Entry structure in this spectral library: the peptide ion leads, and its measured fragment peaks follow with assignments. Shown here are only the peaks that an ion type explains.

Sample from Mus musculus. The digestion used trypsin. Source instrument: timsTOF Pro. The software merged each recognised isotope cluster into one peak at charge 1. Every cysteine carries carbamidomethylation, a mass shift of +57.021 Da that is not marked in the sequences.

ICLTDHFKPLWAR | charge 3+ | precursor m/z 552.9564
246.129	6	a2
321.688	3	y5++
377.220	5	y6-NH3++
397.220	3	internal PLW
400.157	4	internal DHF
432.230	6	y3
545.316	7	y4
576.309	4	y9-H2O++
585.308	6	y9++
625.342	3	y5-NH3
642.369	80	y5
770.463	49	y6
917.532	35	y7
1037.560	3	y8-NH3
1054.589	40	y8
1169.618	6	y9
1252.659	6	y10-H2O
1270.662	32	y10
1365.736	6	y11-H2O
1383.748	40	y11
1525.770	25	y12-H2O
1543.780	100	y12
Estimated confidence: 99%